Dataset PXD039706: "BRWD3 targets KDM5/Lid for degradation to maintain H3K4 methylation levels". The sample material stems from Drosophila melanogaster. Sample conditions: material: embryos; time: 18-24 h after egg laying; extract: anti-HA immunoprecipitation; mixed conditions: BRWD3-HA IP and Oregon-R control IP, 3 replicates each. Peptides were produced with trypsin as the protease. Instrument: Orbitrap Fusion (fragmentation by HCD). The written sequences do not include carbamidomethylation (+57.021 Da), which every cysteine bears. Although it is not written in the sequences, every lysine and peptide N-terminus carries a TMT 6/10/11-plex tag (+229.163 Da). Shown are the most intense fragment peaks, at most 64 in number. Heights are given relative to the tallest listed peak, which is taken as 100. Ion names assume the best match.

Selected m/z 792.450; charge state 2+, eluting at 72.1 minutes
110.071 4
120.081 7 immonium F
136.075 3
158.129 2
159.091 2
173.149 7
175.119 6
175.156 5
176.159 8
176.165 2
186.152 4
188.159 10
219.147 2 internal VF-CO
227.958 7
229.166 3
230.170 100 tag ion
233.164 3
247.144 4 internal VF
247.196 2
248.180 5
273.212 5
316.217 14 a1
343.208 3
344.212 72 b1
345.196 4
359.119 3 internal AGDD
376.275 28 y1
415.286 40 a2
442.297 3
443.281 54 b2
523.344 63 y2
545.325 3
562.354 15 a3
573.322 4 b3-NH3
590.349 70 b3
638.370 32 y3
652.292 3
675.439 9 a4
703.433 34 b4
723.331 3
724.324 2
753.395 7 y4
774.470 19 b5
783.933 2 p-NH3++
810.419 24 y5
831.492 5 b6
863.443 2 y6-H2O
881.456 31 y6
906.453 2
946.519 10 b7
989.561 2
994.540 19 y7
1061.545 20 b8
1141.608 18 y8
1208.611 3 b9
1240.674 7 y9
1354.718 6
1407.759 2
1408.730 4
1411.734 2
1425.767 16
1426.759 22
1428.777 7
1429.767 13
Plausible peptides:
1. NVFIAGDDFK (confidence 90%)
Chemical formula: C68[13C]8H116N14[15N]2O20
Monoisotopic mass: 1582.8761 Da
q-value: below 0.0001
Taxon: Drosophila melanogaster
Observed mass: 1582.885 Da